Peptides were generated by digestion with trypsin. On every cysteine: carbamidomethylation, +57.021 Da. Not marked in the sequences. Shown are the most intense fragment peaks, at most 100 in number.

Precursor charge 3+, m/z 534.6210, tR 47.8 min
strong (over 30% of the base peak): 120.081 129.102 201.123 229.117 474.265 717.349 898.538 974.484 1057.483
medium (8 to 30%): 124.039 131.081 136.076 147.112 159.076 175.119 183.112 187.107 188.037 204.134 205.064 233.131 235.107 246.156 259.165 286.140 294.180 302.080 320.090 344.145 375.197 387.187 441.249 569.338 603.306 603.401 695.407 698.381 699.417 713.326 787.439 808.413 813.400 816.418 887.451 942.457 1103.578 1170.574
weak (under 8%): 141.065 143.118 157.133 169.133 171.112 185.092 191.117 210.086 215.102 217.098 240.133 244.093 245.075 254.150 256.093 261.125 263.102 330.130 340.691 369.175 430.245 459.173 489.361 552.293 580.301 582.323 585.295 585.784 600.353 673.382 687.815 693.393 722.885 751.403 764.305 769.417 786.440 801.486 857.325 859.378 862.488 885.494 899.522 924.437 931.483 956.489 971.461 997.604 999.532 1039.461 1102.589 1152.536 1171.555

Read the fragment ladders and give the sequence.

The precursor has m/z 534.6210 and charge 3+, which gives a neutral mass of 1600.841 Da.

y ions: C-terminus first, starting mass water plus a proton (19.018):
y1 175.119: +156.101 = R
y2 246.156: +71.037 = A
y3 375.197: +129.041 = E
y4 474.265: +99.068 = V
y5 603.306: +129.041 = E
y6 717.349: +114.043 = N
y7 816.418: +99.069 = V
y8 887.451: +71.033 = A
y9 974.484: +87.033 = S
y10 1102.589: +128.105 = K
Last y ion to whole peptide (MH+): 499.26 = an unread stretch

b ladder from the N-terminus, baseline proton = 1.007:
b2 159.076: +158.069 = a gap, perhaps A + S, or G + T
b4 387.187: +228.111 = a gap, perhaps D + L/I, or E + V, or M + P
b ion 786.440: +399.253 = an unread stretch
b ion 885.494: +99.054 = V
b ion 999.532: +114.038 = N

Given the precursor mass, the b ion at 387.187 and the y ion at 1102.589 break bonds that are 113.08 apart: L/I

Putting the steps together: [158.069][228.111]LKSAVNEVEAR. This is not a full sequence. I and L are not distinguished.

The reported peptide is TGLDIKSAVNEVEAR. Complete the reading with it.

158.069: TG, 158.069 by calculation
228.111: LD, 228.111 by calculation
Calculated mass 1600.842 Da; observed 1600.841 Da.

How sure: almost certain
Annotation:
a2+ 131.081
b2-H2O+ 141.065
b2+ 159.076
y1+ 175.119
y2+ 246.156
b3-H2O+ 254.150
int GLD 286.140
b4-H2O+ 369.175
y3+ 375.197
b4+ 387.187
y4+ 474.265
y5-H2O+ 585.295
y5+ 603.306
y6+ 717.349
b8+ 786.440
y7+ 816.418
b9+ 885.494
y8+ 887.451
y9-H2O+ 956.489
y9+ 974.484
b10+ 999.532
y10+ 1102.589